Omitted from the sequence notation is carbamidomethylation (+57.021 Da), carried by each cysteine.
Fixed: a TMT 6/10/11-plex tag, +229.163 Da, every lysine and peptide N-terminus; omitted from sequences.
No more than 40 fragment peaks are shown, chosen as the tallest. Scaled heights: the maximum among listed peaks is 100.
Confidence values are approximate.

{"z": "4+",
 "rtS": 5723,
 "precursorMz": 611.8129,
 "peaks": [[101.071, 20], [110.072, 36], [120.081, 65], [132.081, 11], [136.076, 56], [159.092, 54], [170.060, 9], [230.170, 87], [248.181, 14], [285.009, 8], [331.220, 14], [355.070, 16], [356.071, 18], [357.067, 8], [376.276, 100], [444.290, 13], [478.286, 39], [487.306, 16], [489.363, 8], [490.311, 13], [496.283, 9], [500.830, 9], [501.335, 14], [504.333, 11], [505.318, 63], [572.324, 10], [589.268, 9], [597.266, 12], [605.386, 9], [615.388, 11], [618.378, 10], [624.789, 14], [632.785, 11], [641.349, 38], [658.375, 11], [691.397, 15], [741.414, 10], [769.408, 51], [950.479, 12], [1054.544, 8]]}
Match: FSCMVGHEALPM[Oxidation]SFTQK (confidence 0.60); alternatively FSCM[Oxidation]VGHEALPMSFTQK (confidence 0.30)
The peaks do not settle the modification site.
Measured neutral mass: 2443.222 Da
Fragment ions (first sequence): 376.276 [y1]; 504.333 [y2]; 605.386 [y3]; 589.268 [b8++]; 624.789 [b9++]; 487.306 [y2-NH3]; 101.071 [imm(Q)]; 110.072 [imm(H)]; 120.081 [imm(F)]; 230.170 [tag ion]

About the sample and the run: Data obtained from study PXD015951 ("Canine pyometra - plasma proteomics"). Sample origin: Canis lupus familiaris. Sample details: material: blood plasma. The proteins were cleaved with trypsin. Mass spectrometer used: Q Exactive Plus.